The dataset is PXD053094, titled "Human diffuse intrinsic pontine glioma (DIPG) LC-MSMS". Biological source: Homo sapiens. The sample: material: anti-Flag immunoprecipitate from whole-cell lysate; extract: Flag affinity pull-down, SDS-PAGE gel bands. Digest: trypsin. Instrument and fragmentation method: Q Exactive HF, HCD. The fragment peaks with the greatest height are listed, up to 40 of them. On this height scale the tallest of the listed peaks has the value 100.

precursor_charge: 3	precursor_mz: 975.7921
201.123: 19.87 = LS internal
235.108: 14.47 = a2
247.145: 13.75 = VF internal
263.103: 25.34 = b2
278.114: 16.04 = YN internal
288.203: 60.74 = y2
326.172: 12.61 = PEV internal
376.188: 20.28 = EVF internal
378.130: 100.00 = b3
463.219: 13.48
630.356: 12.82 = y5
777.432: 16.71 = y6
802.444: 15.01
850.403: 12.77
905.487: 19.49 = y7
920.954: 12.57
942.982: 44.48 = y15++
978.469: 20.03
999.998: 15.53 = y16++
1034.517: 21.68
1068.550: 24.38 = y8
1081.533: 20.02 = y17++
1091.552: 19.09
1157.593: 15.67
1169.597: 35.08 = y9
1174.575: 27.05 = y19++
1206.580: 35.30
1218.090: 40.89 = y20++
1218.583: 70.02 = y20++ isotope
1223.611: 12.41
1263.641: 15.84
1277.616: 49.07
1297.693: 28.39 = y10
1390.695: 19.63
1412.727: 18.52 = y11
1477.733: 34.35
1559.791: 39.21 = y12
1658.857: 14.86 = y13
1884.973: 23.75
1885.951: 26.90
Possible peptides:
#1 FDDLSGEYNPEVFDKTYQFLNDIR | confident, 99%
Modifications: none; Chemical formula: C133H189N31O44; Calculated monoisotopic mass: 2924.3505 Da; Matched intensity: 67%; Bond coverage: 17 of 23; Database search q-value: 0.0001; Organism: Homo sapiens; Measured neutral mass: 2924.354 Da; Order taken from the database: F1-D2, G6-E7, P10-E11, L20-D22, I23-R24